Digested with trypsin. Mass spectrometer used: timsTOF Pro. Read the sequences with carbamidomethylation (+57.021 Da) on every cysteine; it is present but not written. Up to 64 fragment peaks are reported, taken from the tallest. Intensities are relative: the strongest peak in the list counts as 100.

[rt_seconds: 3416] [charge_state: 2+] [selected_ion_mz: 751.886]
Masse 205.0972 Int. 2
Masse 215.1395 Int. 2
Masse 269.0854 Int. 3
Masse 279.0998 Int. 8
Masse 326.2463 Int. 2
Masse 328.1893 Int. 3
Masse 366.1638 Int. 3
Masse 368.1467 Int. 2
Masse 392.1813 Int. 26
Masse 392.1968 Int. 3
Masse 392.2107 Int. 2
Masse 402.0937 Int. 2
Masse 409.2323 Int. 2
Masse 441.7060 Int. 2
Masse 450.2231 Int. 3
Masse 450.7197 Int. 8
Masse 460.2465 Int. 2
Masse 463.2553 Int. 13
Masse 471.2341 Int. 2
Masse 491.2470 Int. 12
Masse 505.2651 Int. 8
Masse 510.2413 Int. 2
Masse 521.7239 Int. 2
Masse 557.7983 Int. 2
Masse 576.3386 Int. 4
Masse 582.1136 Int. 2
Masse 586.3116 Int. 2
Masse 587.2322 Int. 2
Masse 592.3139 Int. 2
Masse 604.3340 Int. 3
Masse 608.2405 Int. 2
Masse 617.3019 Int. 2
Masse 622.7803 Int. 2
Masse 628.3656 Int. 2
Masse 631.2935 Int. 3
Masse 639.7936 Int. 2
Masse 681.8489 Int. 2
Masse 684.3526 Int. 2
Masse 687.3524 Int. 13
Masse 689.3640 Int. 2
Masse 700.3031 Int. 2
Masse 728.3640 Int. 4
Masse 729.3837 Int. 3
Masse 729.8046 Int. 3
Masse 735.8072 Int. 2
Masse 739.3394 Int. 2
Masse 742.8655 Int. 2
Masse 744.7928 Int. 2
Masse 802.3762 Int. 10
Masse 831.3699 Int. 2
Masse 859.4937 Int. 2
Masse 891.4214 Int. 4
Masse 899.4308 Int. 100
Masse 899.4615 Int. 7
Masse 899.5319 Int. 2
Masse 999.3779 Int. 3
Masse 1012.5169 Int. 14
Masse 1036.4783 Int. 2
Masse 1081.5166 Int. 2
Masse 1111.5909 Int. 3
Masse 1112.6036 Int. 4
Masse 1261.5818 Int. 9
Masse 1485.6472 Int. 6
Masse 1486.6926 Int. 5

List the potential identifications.
YDLVLPDGNNQVR
Conf.: 0.99

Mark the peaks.
899.4308 (y8); 392.1813 (b3); 1012.5169 (y9); 687.3524 (y6); 463.2553 (a4); 491.2470 (b4); 802.3762 (y7); 279.0998 (b2); 576.3386 (a5); 1112.6036 (y10 isotope); 450.2231 (y8²⁺); 604.3340 (b5); 328.1893 (internal DLV); 1111.5909 (y10); 326.2463 (internal LVL); 441.7060 (y8-NH3²⁺); 742.8655 (parent-H2O²⁺)

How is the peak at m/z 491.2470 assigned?
Ion b4 is the peak at m/z 491.2470: the first 4 residues (YDLV), charge 1+.

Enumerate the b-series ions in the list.
b2, b3, b4 and b5.

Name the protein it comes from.
ADAM metallopeptidase with thrombospondin type 1 motif, 13 (adamts13, A0A8D0CML3, Sander lucioperca), residues 164 to 176.

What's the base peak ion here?
m/z 899.4308 corresponds to y8, i.e. the last 8 residues (PDGNNQVR), charge 1+.